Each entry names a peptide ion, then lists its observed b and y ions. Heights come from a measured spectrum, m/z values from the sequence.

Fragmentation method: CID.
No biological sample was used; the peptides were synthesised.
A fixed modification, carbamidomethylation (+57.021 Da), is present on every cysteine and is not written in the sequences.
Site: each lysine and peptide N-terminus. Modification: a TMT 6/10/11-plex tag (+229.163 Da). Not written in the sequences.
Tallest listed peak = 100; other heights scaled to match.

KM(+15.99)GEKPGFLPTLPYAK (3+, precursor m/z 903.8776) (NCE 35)
1) 376.276 = 9.0 y1+
2) 447.313 = 8.0 y2+
3) 461.284 = 1.0 y6++
4) 509.810 = 2.0 y7++
5) 566.352 = 1.0 y8++
6) 587.428 = 7.0 b1+
7) 610.376 = 2.0 y3+
8) 639.887 = 24.0 y9++
9) 687.923 = 2.0 b6++
10) 707.429 = 95.0 y4+
11) 716.433 = 8.0 b7++
12) 734.464 = 1.0 b2+
13) 789.968 = 48.0 b8++
14) 791.485 = 2.0 b3+
15) 820.513 = 12.0 y5+
16) 846.510 = 92.0 b9++
17) 895.553 = 21.0 y12++
18) 920.528 = 10.0 b4+
19) 921.561 = 7.0 y6+
20) 945.560 = 12.0 b11++
21) 988.585 = 10.0 y14++
22) 1002.102 = 58.0 b12++
23) 1018.613 = 100.0 y7+
24) 1062.102 = 2.0 y15++
25) 1131.698 = 20.0 y8+
26) 1167.679 = 7.0 b15++
27) 1277.785 = 39.0 b5+
28) 1278.766 = 17.0 y9+
29) 1335.787 = 3.0 y10+
30) 1431.860 = 2.0 b7+
31) 1432.840 = 20.0 y11+
32) 1578.928 = 2.0 b8+
33) 1692.012 = 3.0 b9+

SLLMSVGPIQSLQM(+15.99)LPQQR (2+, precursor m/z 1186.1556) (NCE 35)
1) 430.286 = 25.0 b2+
2) 528.289 = 58.3 y4+
3) 543.370 = 58.3 b3+
4) 641.373 = 16.7 y5+
5) 674.411 = 58.3 b4+
6) 761.443 = 66.7 b5+
7) 860.511 = 58.3 b6+
8) 916.467 = 16.7 y7+
9) 917.533 = 66.7 b7+
10) 1116.583 = 16.7 y9+
11) 1127.670 = 25.0 b9+
12) 1244.642 = 8.3 y10+
13) 1255.728 = 16.7 b10+
14) 1342.760 = 8.3 b11+
15) 1454.778 = 41.7 y12+
16) 1455.844 = 33.3 b12+
17) 1511.800 = 100.0 y13+
18) 1583.903 = 16.7 b13+
19) 1610.868 = 16.7 y14+
20) 1697.900 = 33.3 y15+
21) 1828.941 = 16.7 y16+
22) 1844.022 = 25.0 b15+

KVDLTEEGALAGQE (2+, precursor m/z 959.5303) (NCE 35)
1) 404.178 = 2.0 y4+
2) 517.262 = 4.0 y5+
3) 587.428 = 5.0 b1+
4) 588.299 = 2.0 y6+
5) 637.374 = 12.0 b7++
6) 645.320 = 2.0 y7+
7) 686.497 = 4.0 b2+
8) 701.403 = 100.0 b9++
9) 757.945 = 100.0 b10++
10) 774.363 = 2.0 y8+
11) 793.464 = 79.0 b11++
12) 801.523 = 27.0 b3+
13) 821.974 = 22.0 b12++
14) 886.004 = 57.0 b13++
15) 903.405 = 1.0 y9+
16) 914.608 = 5.0 b4+
17) 1015.655 = 4.0 b5+
18) 1117.537 = 5.0 y11+
19) 1144.698 = 10.0 b6+
20) 1273.740 = 13.0 b7+
21) 1330.762 = 5.0 b8+
22) 1331.633 = 2.0 y13+
23) 1401.799 = 13.0 b9+
24) 1514.883 = 8.0 b10+
25) 1585.920 = 3.0 b11+
26) 1642.942 = 3.0 b12+

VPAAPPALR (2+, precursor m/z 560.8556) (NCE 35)
1) 175.119 = 2.0 y1+
2) 329.239 = 44.0 b1+
3) 396.740 = 1.0 y8++
4) 497.328 = 3.0 b3+
5) 553.346 = 4.0 y5+
6) 568.366 = 6.0 b4+
7) 624.383 = 1.0 y6+
8) 695.420 = 1.0 y7+
9) 792.473 = 100.0 y8+
10) 833.508 = 2.0 b7+
11) 946.592 = 3.0 b8+